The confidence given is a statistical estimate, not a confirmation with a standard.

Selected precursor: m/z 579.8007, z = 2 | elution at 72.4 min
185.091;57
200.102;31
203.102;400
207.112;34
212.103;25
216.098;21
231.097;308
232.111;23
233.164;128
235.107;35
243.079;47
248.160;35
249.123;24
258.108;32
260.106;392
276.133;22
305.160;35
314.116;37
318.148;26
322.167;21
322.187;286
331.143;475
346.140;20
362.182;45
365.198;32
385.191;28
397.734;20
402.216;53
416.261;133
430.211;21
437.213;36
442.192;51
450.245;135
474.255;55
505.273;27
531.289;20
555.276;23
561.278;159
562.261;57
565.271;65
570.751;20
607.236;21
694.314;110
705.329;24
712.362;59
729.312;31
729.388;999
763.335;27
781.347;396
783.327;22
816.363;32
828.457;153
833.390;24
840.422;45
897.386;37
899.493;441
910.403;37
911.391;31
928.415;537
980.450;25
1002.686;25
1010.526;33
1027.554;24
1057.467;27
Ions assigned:
416.261 → y3
531.289 → y4
729.388 → y6
365.198 → y6++
828.457 → y7
899.493 → y8
1027.554 → y9
260.106 → b2
331.143 → b3
430.211 → b4
712.362 → y6-NH3
1010.526 → y9-NH3
505.273 → y9-H2O++
243.079 → b2-NH3
314.116 → b3-NH3
232.111 → a2
402.216 → a4
200.102 → int(QA)
442.192 → int(PTDQ)
555.276 → int(PTDQL)
Candidates, best first:
1. MQAVPTDQLR (99%)
Mods: none
Monoisotopic mass: 1157.5863 Da
Mass error: +0.5 ppm
Explained intensity: 46%
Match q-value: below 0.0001
From protein: Elongation factor G (fusA-2, Q8KG26)
Residues: 1-10
Measured neutral mass: 1157.587 Da
Residues whose order the peaks leave open: P5-T6, Q8-R10
Probably mixed in: TEFSEQDFR (2+), giving b2 231.097, y2 322.187, y3 437.213, y4 565.271, y5 694.314, y6 781.347, y7 928.415

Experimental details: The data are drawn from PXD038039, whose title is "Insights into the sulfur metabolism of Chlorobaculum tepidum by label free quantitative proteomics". organism=Chlorobaculum tepidum TLS. The sample: material: whole cell lysate; time: 40 hours post incubation. The proteins underwent trypsin digestion. Fragmentation used: HCD.